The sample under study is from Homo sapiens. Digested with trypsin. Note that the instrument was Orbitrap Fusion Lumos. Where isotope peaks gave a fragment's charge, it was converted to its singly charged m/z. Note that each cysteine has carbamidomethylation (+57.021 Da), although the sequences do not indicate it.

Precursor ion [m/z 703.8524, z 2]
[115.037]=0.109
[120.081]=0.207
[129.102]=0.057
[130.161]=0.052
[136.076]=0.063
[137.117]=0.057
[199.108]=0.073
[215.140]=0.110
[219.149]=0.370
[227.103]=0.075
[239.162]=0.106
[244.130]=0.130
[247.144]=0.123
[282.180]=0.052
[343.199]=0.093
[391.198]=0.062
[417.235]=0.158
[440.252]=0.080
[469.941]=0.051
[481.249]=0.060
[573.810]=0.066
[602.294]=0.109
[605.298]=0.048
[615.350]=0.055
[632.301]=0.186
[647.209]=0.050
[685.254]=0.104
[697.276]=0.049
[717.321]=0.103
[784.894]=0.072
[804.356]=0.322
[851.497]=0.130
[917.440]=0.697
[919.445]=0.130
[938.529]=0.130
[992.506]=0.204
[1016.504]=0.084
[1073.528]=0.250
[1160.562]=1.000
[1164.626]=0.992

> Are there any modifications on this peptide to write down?
Affirmative: a heavy SILAC label on R13.

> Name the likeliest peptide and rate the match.
FVSGVLSDQMSAR[+10.0083]
Conf.: firm

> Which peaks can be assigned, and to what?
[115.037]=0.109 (n/a)
[120.081]=0.207 (imm F)
[129.102]=0.057 (n/a)
[130.161]=0.052 (n/a)
[136.076]=0.063 (n/a)
[137.117]=0.057 (n/a)
[199.108]=0.073 (n/a)
[215.140]=0.110 (n/a)
[219.149]=0.370 (a2)
[227.103]=0.075 (n/a)
[239.162]=0.106 (n/a)
[244.130]=0.130 (internal-VSG)
[247.144]=0.123 (b2)
[282.180]=0.052 (n/a)
[343.199]=0.093 (y3)
[391.198]=0.062 (b4)
[417.235]=0.158 (n/a)
[440.252]=0.080 (n/a)
[469.941]=0.051 (n/a)
[481.249]=0.060 (n/a)
[573.810]=0.066 (n/a)
[602.294]=0.109 (y5)
[605.298]=0.048 (n/a)
[615.350]=0.055 (n/a)
[632.301]=0.186 (n/a)
[647.209]=0.050 (n/a)
[685.254]=0.104 (n/a)
[697.276]=0.049 (n/a)
[717.321]=0.103 (y6)
[784.894]=0.072 (n/a)
[804.356]=0.322 (y7)
[851.497]=0.130 (n/a)
[917.440]=0.697 (y8)
[919.445]=0.130 (n/a)
[938.529]=0.130 (n/a)
[992.506]=0.204 (n/a)
[1016.504]=0.084 (y9)
[1073.528]=0.250 (y10)
[1160.562]=1.000 (y11)
[1164.626]=0.992 (n/a)

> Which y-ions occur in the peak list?
y3, y5, y6, y7, y8, y9, y10 and y11.

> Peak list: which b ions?
b2 and b4.

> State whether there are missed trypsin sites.
No missed cleavages.